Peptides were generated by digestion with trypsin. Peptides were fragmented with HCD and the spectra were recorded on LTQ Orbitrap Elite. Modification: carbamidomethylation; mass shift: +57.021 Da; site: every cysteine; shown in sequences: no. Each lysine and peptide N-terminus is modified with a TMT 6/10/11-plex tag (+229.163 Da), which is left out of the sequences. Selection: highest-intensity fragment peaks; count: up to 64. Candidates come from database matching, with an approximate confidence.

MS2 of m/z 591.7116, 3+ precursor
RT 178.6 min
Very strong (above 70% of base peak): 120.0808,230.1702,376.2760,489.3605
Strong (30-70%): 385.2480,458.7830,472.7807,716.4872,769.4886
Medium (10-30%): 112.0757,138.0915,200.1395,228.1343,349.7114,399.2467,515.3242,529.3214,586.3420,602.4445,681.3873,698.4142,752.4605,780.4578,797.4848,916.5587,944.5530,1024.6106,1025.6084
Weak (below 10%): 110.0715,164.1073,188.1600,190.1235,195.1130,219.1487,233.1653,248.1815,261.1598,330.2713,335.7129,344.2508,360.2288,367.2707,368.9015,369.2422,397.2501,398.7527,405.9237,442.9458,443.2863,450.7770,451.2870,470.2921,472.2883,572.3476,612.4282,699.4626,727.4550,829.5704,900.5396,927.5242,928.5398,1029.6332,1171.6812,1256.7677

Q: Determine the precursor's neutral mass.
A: The calculation (m/z − 1.00728) × 3 returns 1772.113 Da.

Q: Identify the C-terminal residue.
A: K, that is, lysine.

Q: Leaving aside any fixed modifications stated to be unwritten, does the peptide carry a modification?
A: Negative.

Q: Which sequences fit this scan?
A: RTPGGVFLNLLK
Est. probability: 99%
Alternative assignments: none in contention

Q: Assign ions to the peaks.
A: 120.0808 = imm(F), 200.1395 = int LN-CO, 228.1343 = int LN, 230.1702 = cleaved tag, 233.1653 = int FL-CO, 261.1598 = int FL, 349.7114 = b5++, 360.2288 = int VFL, 376.2760 = y1, 399.2467 = b6++, 470.2921 = b2-NH3, 472.7807 = b7++, 489.3605 = y2, 529.3214 = b8++, 586.3420 = b9++, 602.4445 = y3, 681.3873 = b5-NH3, 698.4142 = b5, 699.4626 = y4-NH3, 716.4872 = y4, 769.4886 = a6, 780.4578 = b6-NH3, 797.4848 = b6, 829.5704 = y5, 916.5587 = a7, 927.5242 = b7-NH3, 944.5530 = b7, 1171.6812 = b9

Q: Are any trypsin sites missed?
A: After R1; 1 in total.

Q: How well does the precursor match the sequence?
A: The calculated value is m/z 591.7099, and the resulting error is +2.9 ppm.